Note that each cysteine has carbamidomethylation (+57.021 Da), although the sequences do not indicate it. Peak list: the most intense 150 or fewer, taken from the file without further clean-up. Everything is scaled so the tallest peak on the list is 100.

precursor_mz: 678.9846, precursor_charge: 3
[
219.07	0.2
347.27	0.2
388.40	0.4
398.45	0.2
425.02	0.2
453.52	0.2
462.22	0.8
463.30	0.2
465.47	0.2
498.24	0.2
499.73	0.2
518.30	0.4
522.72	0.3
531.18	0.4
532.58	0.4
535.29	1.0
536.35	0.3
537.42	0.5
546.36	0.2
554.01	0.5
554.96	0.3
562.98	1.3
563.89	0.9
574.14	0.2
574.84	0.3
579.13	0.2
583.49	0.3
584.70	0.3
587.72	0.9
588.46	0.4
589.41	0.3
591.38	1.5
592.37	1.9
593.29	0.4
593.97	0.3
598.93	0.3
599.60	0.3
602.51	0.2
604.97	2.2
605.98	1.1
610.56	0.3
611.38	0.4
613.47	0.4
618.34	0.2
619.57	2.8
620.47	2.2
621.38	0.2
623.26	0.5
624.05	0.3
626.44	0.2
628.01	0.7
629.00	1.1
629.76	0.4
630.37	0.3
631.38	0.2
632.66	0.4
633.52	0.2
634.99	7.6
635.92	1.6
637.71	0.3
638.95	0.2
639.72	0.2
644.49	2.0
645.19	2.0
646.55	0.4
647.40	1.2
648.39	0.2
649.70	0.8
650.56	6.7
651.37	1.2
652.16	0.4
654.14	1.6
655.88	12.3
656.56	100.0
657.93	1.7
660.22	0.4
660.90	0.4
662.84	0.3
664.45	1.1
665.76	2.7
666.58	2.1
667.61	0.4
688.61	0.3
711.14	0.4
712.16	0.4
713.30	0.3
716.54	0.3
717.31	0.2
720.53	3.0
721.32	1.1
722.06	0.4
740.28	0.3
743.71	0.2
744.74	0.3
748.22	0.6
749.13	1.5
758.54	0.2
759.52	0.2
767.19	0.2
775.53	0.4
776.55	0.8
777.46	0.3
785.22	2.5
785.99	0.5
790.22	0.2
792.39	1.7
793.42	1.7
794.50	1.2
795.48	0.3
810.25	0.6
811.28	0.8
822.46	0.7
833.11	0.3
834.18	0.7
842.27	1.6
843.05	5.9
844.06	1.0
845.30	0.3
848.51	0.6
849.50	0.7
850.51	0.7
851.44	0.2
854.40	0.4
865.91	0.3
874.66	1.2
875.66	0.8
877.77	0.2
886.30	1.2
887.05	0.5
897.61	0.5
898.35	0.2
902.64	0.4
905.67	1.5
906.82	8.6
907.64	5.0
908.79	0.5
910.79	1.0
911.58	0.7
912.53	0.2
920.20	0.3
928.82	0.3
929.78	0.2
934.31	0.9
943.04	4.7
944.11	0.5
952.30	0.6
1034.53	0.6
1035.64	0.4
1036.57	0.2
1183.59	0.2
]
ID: FQQFSCLSLPSTWDYR
P(correct): 60%
Annotated peaks:
619.57: y10^2
604.97: b10^2

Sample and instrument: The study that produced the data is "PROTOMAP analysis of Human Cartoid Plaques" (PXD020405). Taxon: Homo sapiens. Recorded for this sample: material: carotid atherosclerotic plaque tissue; clinical group: carotid atherosclerosis; method: SDS-PAGE in-gel tryptic digest, label-free LC-MS/MS; fraction: gel band 14. The protease here was trypsin. Precursor fragmentation: CID. Fragment m/z values are accurate only to about 0.5.